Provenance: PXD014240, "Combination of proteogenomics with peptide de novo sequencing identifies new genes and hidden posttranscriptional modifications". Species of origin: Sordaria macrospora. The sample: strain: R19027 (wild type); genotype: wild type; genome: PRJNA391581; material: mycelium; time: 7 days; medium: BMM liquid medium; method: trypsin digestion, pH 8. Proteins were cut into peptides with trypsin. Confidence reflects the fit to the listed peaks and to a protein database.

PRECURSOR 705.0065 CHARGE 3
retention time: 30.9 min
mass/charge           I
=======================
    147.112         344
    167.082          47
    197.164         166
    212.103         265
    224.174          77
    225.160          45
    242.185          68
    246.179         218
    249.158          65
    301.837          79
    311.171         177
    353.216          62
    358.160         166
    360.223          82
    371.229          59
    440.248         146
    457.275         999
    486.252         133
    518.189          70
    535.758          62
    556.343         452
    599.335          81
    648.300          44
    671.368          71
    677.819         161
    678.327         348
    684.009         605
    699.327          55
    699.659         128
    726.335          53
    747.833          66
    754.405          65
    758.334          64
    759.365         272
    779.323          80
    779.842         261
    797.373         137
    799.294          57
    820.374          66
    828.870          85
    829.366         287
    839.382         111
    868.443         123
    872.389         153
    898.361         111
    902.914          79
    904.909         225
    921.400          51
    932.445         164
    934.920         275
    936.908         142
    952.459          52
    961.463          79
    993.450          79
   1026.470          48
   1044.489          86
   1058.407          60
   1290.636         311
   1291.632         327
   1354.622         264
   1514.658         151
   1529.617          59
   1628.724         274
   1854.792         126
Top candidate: KLEDLC[Carbamidomethyl]PSTHNM[Oxidation]DVPNVK - almost certain
PTMs: carbamidomethylation on C6 and oxidation on M12
Chemical formula: C88H145N25O31S2
Theoretical neutral mass: 2111.9980 Da
Precursor error: -0.1 ppm
Intensity explained: 60%
Backbone bonds with an ion: 14 of 17
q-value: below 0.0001
Source protein: Eukaryotic translation initiation factor 5A (SMACR_01714, A0A8S9A1U8)
Residues whose order the peaks leave open: K1-L2, P7-T9
Assigned peaks:
m/z 147.112: y(1)
m/z 212.103: int. PN
m/z 224.174: b(2)-H2O
m/z 225.160: b(2)-NH3
m/z 242.185: b(2)
m/z 246.179: y(2)
m/z 311.171: int. VPN
m/z 353.216: b(3)-H2O
m/z 358.160: int. LED
m/z 360.223: y(3)
m/z 371.229: b(3)
m/z 440.248: y(4)-NH3
m/z 457.275: y(4)
m/z 486.252: b(4)
m/z 518.189: int. EDLC[Carbamidomethyl]
m/z 556.343: y(5)
m/z 599.335: b(5)
m/z 648.300: b(11)²⁺
m/z 671.368: y(6)
m/z 677.819: y(12)²⁺
m/z 699.327: prec-NH3³⁺
m/z 699.659: prec-NH3³⁺ 13C
m/z 754.405: y(7)-CH4SO
m/z 759.365: b(6)
m/z 779.323: b(13)²⁺
m/z 828.870: b(14)²⁺
m/z 839.382: b(7)-NH3
m/z 868.443: y(8)-CH4SO
m/z 932.445: y(8)
m/z 1026.470: b(9)-H2O
m/z 1044.489: b(9)
m/z 1290.636: y(12)-CH4SO
m/z 1291.632: y(12)-CH4SO 13C
m/z 1354.622: y(12)
m/z 1514.658: y(13)
m/z 1854.792: y(16)-NH3